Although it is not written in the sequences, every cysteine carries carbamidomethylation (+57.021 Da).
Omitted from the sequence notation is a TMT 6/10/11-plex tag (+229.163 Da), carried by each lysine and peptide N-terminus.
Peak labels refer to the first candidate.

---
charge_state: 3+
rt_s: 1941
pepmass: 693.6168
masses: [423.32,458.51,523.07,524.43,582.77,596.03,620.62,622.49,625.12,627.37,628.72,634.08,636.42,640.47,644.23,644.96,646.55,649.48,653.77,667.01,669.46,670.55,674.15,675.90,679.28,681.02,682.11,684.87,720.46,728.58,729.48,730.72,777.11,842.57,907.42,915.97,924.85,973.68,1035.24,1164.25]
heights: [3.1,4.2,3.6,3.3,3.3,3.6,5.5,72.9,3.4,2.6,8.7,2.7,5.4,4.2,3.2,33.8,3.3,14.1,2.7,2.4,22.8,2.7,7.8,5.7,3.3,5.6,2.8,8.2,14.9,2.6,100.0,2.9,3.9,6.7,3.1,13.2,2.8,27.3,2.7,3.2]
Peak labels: 1035.24 (y8); 1164.25 (y9 +E); 582.77 (y9^2); 681.02 (y11^2 +PV); 729.48 (y12^2 +P); 622.49 (b3 +S[Phospho]PQ); 915.97 (b13^2); 973.68 (b14^2 +D); 644.23 (y5-H2O); 720.46 (y12-H2O^2); 524.43 (b3-H3PO4)
Proposed peptides:
#1 S[Phospho]PQPPVEEEDEHFDD [0.99]
PTMs: phosphorylation on S1 | Formula: C83[13C]4H125N19[15N]O37P | Calculated mass: 2077.8357 Da | Share of listed intensity explained: 58% | Cleavages seen: 6 of 14 | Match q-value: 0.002 | Protein: Heterogeneous nuclear ribonucleoprotein U (HNRNPU, Q00839) | Location: 271-285 | Organism: Homo sapiens | Peptide ends: one end was not made by the enzyme | Order not shown by the fragments: S1-Q3, P5-V6, E8-F13

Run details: The sample analysed here came from Homo sapiens. The study examines how short (3 h) amino acid withdrawal remodels the phosphoproteome of cytosolic and nuclear fractions of HEK293T cells. Fractionated samples from fed and starved cells were combined by TMT labelling, enriched for phosphopeptides and split into high-pH fractions. Sample details: strain: HEK293T; material: cells; extract: phosphopeptide enrichment (Fe-NTA); fraction: 4. The digest was prepared with trypsin. MS/MS on Orbitrap Fusion Lumos, fragmentation by CID. Low-resolution MS/MS; allow 0.5 m/z on fragment masses.